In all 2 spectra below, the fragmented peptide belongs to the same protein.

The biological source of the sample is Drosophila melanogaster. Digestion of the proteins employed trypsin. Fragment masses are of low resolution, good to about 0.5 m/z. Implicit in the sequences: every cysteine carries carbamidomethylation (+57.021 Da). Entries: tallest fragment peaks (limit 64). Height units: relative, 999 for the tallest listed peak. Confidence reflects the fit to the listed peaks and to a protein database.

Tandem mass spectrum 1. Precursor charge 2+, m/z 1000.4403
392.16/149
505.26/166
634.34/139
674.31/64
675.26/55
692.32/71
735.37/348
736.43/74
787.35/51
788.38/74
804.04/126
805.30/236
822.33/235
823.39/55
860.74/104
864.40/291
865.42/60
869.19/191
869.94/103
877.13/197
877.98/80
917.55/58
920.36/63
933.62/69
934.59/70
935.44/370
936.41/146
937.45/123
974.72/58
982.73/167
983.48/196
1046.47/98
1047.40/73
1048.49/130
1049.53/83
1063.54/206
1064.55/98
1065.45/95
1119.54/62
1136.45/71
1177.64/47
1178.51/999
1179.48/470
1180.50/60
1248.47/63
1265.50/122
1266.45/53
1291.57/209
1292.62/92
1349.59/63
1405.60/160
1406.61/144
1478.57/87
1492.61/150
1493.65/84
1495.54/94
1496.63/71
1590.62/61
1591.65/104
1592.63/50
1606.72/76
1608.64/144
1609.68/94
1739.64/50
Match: FDMNSNIDQAETEIMNK, probability 0.99
Annotation:
392.16  y3
505.26  y4
634.34  y5
735.37  y6
864.40  y7
935.44  y8
1063.54  y9
1178.51  y10
1291.57  y11
1405.60  y12
1492.61  y13
1606.72  y14
804.04  y14^2
822.33  b7
1065.45  b9
1136.45  b10
1265.50  b11
1495.54  b13
1608.64  b14
1739.64  b15
917.55  y8-18
1046.47  y9-17
692.32  b6-17
805.30  b7-17
920.36  b8-17
1119.54  b10-17
1248.47  b11-17
1349.59  b12-17
1478.57  b13-17
1590.62  b14-18
1591.65  b14-17
736.43  y6 isotope
823.39  b7 isotope
865.42  y7 isotope
936.41  y8 isotope
1064.55  y9 isotope
1179.48  y10 isotope
1266.45  b11 isotope
1292.62  y11 isotope
1406.61  y12 isotope
1493.65  y13 isotope
1496.63  b13 isotope
1592.63  b14-17 isotope
1609.68  b14 isotope

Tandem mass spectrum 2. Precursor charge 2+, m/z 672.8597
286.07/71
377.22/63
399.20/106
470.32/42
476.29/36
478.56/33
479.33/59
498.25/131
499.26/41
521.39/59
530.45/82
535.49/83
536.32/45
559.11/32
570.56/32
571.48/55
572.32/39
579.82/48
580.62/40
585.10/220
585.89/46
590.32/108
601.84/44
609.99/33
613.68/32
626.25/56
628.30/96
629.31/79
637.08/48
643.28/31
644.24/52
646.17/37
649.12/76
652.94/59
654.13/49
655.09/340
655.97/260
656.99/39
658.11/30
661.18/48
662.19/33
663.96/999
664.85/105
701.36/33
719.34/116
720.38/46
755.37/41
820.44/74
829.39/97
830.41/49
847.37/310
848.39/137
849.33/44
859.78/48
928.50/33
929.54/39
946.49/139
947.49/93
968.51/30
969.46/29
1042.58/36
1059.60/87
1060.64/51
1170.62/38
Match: DAVLVQENVTTR, probability 0.99
Annotation:
377.22  y3
476.29  y4
590.32  y5
719.34  y6
847.37  y7
946.49  y8
1059.60  y9
530.45  y9^2
579.82  y10^2
286.07  b3
399.20  b4
498.25  b5
626.25  b6
755.37  b7
968.51  b9
1170.62  b11
701.36  y6-18
829.39  y7-18
928.50  y8-18
929.54  y8-17
1042.58  y9-17
470.32  a5
663.96  precursor-18^2
499.26  b5 isotope
720.38  y6 isotope
848.39  y7 isotope
947.49  y8 isotope
1060.64  y9 isotope

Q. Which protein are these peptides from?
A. Uncharacterized protein, isoform D (Dmel\CG31974, M9PDQ9).

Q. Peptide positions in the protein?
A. DAVLVQENVTTR (136-147), FDMNSNIDQAETEIMNK (199-215).

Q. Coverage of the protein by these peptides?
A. In residues: 29 of 416, or 7%.